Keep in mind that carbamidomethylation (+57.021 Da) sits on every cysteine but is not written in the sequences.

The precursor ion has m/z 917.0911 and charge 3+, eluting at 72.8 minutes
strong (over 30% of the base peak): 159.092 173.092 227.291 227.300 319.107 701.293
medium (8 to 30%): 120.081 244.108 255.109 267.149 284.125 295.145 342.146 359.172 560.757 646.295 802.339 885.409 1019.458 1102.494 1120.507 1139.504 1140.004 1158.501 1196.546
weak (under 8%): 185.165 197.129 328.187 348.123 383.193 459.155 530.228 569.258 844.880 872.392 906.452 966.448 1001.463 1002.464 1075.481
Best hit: APHPDQPEFTPVQDELEAM[Oxidation]ELWGP, 0.90
PTMs: oxidation on M19; Calculated monoisotopic mass: 2748.2377 Da; Mass error: +5.0 ppm; Explained intensity: 49%; Backbone bonds with an ion: 9 of 23; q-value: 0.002; Protein: Collagen alpha-1(XIV) chain (COL14A1, Q05707); Precursor neutral mass: 2748.251 Da; Order not fixed by the main ion series: A1-Q6, P7-E8, P11-E15, L16-A18, M19-E20, G23-P24
Interpreted peaks: 173.092 is y2 | 359.172 is y3 | 646.295 is b6 | 872.392 is b8 | 1019.458 is b9 | 1120.507 is b10 | 560.757 is b10²⁺ | 844.880 is b15²⁺ | 1001.463 is b18²⁺ | 1139.504 is b20²⁺ | 1102.494 is b10-H2O | 197.129 is PV internal | 244.108 is WG internal | 348.123 is EAM[Oxidation] internal | 569.258 is PVQDE internal | 120.081 is immonium F | 159.092 is immonium W | 1140.004 is b20²⁺ isotope

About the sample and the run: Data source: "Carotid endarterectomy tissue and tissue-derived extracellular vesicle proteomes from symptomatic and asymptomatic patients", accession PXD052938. organism=Homo sapiens. Protease: trypsin. Precursors were fragmented using HCD; instrument: Orbitrap Exploris 480.